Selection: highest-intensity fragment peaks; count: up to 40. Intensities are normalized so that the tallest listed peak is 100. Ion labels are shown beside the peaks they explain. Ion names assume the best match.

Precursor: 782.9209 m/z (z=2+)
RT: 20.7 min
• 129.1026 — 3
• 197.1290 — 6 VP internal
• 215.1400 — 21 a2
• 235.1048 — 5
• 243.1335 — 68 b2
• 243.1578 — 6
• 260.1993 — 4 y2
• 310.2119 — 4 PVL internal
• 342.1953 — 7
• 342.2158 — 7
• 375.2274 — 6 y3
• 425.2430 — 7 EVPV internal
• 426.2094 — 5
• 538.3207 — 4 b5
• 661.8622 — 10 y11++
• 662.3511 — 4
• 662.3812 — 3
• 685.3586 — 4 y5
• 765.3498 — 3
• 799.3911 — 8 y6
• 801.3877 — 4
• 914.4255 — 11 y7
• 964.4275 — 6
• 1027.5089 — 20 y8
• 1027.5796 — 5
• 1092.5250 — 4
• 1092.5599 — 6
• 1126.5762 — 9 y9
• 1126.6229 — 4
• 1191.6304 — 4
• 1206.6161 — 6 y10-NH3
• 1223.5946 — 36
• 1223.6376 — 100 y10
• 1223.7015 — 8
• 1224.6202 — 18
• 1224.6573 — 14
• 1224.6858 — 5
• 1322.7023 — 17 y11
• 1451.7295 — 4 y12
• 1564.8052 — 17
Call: IEVPVLDNYFDKL
Est. probability: 99%
Mods: none
Formula: C74H113N15O22
Theoretical neutral mass: 1563.8185 Da
Precursor mass error: +5.6 ppm
Explained intensity: 64%
Backbone bonds with an ion: 10 of 12
Protein: Tr-type G domain-containing protein (A0A0K0EMH4)
Location: 841-853
Protein's organism: Strongyloides stercoralis
Neutral mass: 1563.827 Da
Order not fixed by the main ion series: Y9-F10, K12-L13

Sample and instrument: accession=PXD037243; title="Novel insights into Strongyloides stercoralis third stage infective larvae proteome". organism=Strongyloides stercoralis. Recorded for this sample: material: infective third-stage larvae (iL3); time: 3 days agar plate culture; extract: RapiGest SF in TEAB lysate, tryptic digest. Proteins were digested with trypsin. Which instrument? TripleTOF 5600.